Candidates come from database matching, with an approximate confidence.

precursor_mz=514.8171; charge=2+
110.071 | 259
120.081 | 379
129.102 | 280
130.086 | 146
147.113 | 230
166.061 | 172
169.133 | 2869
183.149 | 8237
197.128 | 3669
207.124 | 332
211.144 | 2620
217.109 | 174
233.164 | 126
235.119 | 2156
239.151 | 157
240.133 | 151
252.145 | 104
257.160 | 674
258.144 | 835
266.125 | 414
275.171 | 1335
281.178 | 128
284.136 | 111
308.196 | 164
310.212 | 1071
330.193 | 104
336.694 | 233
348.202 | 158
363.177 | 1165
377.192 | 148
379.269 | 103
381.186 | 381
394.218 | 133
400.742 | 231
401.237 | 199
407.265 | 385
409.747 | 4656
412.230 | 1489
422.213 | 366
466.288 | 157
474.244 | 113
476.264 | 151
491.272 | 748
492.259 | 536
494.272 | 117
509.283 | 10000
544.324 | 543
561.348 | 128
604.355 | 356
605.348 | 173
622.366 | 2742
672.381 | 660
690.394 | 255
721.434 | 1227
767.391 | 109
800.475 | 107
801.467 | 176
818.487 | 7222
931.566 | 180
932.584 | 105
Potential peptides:
1. PLPVIPHQK (99%)
Modified residues: none | Elemental formula: C49H81N13O11 | Monoisotopic mass: 1027.6179 Da | Precursor error: +1.7 ppm | Source protein: LIM domain-binding protein 3 (LDB3, O75112) | Measured neutral mass: 1027.620 Da
Peaks accounted for:
147.113,y(1)
275.171,y(2)
412.230,y(3)
509.283,y(4)
622.366,y(5)
721.434,y(6)
818.487,y(7)
409.747,y(7)(2+)
931.566,y(8)
466.288,y(8)(2+)
211.144,b(2)
308.196,b(3)
407.265,b(4)
129.102,y(1)-H2O
130.086,y(1)-NH3
257.160,y(2)-H2O
258.144,y(2)-NH3
394.218,y(3)-H2O
491.272,y(4)-H2O
492.259,y(4)-NH3
801.467,y(7)-NH3
401.237,y(7)-NH3(2+)
183.149,a(2)
379.269,a(4)
169.133,PV-CO internal
197.128,PV internal
207.124,PH-CO internal
235.119,PH internal
266.125,HQ internal
310.212,LPV internal
348.202,IPH internal
363.177,PHQ internal
476.264,IPHQ internal
544.324,PVIPH internal
672.381,PVIPHQ internal
110.071,imm H

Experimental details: The sample is from Homo sapiens. Precursors were fragmented using HCD.